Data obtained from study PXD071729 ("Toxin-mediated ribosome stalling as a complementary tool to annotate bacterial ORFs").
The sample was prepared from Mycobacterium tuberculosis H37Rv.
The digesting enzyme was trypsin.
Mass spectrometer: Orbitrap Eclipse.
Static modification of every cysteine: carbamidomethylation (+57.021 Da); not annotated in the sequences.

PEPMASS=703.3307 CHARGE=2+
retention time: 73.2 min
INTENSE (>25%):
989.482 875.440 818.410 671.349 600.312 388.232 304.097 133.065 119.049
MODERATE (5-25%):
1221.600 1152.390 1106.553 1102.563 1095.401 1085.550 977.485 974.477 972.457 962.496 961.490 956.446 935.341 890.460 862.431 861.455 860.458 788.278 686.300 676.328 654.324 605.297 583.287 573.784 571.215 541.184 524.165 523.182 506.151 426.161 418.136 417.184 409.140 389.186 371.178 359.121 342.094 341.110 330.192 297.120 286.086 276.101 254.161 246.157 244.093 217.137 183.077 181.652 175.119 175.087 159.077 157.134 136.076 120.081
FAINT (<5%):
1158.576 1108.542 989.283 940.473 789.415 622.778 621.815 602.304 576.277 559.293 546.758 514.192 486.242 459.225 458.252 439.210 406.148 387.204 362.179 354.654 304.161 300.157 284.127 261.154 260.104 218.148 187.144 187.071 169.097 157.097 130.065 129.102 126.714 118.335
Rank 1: GDMINGFAPDAAAR (prob. 99%)
Chemical formula: C59H92N18O20S
Calculated mass: 1404.6456 Da
Error: +0.9 ppm
Source protein: Phospho-2-dehydro-3-deoxyheptonate aldolase AroG (aroG, O53512)
Residues: 149-162
Neutral mass: 1404.647 Da
Stretches of unproven order: G1-M3, P9-D10
Annotated peaks:
imm(F): 120.08
internal DA-CO: 159.08
internal AP: 169.10
y1: 175.12
internal DA: 187.07
y2: 246.16
a3: 276.10
internal APD: 284.13
b3-H2O: 286.09
b3: 304.10
y4: 388.23
a4: 389.19
b4: 417.18
y10-H2O 2+: 486.24
b6-NH3: 571.22
y6-NH3: 583.29
y6: 600.31
y7-NH3: 654.32
y7: 671.35
y8: 818.41
y9: 875.44
y10-NH3: 972.46
y10: 989.48
y11-NH3: 1085.55
y11: 1102.56